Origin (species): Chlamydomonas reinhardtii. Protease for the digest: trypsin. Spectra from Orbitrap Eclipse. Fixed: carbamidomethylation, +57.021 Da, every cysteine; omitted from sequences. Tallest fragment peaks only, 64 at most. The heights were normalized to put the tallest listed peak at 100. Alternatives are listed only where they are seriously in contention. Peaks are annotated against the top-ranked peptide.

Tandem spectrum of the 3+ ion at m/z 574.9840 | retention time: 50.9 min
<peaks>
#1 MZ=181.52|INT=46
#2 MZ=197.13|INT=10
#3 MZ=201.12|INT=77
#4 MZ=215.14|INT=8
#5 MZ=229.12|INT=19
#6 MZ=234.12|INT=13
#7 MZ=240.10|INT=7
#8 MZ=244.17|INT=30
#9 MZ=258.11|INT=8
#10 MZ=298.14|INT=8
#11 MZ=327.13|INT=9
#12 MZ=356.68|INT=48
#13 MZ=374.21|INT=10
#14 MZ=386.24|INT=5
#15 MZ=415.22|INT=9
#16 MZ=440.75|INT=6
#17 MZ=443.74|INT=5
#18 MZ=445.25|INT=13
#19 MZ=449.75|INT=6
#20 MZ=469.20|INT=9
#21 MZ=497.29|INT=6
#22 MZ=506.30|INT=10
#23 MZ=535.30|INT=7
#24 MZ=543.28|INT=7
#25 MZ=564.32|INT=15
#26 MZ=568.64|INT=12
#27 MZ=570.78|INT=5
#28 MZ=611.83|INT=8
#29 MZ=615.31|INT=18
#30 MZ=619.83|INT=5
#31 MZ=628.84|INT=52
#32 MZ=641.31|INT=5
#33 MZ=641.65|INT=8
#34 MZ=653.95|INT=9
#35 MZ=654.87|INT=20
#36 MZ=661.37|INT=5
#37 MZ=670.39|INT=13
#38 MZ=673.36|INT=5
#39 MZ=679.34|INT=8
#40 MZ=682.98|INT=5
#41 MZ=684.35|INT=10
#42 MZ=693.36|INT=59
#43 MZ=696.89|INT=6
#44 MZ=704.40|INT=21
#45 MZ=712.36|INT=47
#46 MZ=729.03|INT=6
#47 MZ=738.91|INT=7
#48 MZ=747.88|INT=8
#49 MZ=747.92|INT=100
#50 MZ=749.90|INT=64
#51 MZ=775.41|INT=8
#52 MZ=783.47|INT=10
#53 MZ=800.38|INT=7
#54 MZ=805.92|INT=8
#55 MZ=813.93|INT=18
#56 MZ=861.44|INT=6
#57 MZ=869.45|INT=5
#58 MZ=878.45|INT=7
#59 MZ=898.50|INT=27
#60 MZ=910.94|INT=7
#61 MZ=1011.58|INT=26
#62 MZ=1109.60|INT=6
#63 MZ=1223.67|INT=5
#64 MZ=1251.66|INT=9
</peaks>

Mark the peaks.
y2 (244.17), y4 (386.24), y7 (615.31), y8 (712.36), y8²⁺ (356.68), y13²⁺ (654.87), y14²⁺ (704.40), y15²⁺ (747.92), b2 (229.12), b4 (415.22), b6 (670.39), b8 (898.50), b8²⁺ (449.75), b9 (1011.58), b9²⁺ (506.30), y15-H2O²⁺ (738.91), b3-H2O (298.14), b8-H2O²⁺ (440.75), b9-H2O²⁺ (497.29), a2 (201.12), DAA internal (258.11), PGGD internal (327.13), PGGDAA internal (469.20)

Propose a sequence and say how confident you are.
DLSVVRVELPGGDAAPK
Reliability: almost certain, 99%

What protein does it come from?
5'-nucleotidase (CHLRE_03g180600v5, A0A2K3DXR8), residues 288 to 304.

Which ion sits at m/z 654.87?
The ion y13²⁺ gives the peak at m/z 654.87; it corresponds to the last 13 residues (VRVELPGGDAAPK), charge 2+.

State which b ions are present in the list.
b2, b4, b6, b8 and b9.